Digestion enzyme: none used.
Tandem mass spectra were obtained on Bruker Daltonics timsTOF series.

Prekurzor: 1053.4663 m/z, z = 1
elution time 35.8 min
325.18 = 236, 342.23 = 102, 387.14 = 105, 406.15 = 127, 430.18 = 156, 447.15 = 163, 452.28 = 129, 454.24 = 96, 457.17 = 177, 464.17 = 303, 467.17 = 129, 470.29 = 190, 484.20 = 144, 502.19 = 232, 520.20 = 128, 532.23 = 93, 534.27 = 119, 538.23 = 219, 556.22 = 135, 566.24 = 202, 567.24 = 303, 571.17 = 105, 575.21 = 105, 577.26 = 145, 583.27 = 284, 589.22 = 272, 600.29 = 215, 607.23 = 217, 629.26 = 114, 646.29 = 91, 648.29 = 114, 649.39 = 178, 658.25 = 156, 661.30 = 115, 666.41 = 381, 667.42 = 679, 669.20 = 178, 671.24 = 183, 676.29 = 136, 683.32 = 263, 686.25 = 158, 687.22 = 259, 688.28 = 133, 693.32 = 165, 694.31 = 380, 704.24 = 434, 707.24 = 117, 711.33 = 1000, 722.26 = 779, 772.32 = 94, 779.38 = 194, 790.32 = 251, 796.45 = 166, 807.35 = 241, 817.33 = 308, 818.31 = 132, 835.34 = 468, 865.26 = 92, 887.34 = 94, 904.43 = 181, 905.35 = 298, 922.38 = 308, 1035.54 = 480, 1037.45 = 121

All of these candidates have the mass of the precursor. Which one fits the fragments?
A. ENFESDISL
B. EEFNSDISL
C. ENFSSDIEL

Selected: B, EEFNSDISL.

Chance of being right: 0.99
Fragment assignments: b3 406.15 | internal NSDI 430.18 | internal FNSD 464.17 | b4-H2O 502.19 | b4 520.20 | y5 534.27 | b5-H2O 589.22 | b5 607.23 | y6 648.29 | b6-H2O 704.24 | b6 722.26 | a7 807.35 | b7-H2O 817.33 | b7-NH3 818.31 | b7 835.34 | b8-NH3 905.35 | b8 922.38
Probably co-isolated: QEEPVQPLL, charge 1, m/z 1052.56; its peaks: y3 342.23 | b3 387.14 | y4 470.29 | b4 484.20 | b5 583.27 | y6 666.41 | b6 711.33